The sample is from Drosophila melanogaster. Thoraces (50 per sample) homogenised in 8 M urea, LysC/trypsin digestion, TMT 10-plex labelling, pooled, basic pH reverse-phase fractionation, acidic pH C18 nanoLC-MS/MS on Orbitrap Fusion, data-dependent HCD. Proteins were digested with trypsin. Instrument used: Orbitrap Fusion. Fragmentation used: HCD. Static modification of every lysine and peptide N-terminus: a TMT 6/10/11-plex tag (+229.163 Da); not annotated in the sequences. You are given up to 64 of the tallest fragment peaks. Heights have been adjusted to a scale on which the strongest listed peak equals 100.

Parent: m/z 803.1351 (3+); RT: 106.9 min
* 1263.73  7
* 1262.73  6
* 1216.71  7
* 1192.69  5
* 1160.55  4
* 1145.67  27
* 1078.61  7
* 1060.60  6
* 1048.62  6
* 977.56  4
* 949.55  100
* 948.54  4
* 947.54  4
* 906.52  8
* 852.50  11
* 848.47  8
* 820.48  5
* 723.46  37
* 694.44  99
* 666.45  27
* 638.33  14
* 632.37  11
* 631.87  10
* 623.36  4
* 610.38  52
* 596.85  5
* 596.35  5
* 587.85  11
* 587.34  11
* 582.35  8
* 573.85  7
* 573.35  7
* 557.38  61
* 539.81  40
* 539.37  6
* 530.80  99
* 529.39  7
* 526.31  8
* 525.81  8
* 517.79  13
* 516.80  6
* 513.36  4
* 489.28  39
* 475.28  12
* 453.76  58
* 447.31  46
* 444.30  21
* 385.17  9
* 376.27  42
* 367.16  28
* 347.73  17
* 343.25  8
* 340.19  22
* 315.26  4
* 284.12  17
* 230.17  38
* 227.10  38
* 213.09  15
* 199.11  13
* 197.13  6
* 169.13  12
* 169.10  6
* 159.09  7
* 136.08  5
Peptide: LTLHPDATIAPVPELYAK (99%)
Elemental formula: C107[13C]8H185N23[15N]2O30; Error: -3.9 ppm; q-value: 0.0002
Assigned peaks: y6 (949.55); b8-H2O²⁺ (530.80); b4 (694.44); b3 (557.38); b6²⁺ (453.76); y3 (610.38); y2 (447.31); y1 (376.27); b8²⁺ (539.81); b7²⁺ (489.28); tag ion (230.17); internal-PE (227.10); y4 (723.46); a4 (666.45); y8 (1145.67); internal-PEL (340.19); b2 (444.30); b4²⁺ (347.73); internal-PDA (284.12); internal-PD (213.09); internal-PE-CO (199.11); internal-PV-CO (169.13); y6²⁺ (475.28); b10²⁺ 13C (632.37); b9-H2O²⁺ 13C (587.85); y5 (852.50); b9-H2O²⁺ (587.34); b10²⁺ (631.87); internal-PDAT (385.17); b1 (343.25); y14-H2O²⁺ (848.47); b6 (906.52); a3 (529.39); b8 (1078.61); y8²⁺ 13C (573.85); y9 (1216.71); y8²⁺ (573.35); b10 13C (1263.73); b10 (1262.73); y7 (1048.62); b8-H2O (1060.60); b3-H2O (539.37); internal-PV (197.13); internal-AP (169.10); Y immonium (136.08); b9²⁺ 13C (596.85); b9²⁺ (596.35); a1 (315.26); b7 (977.56)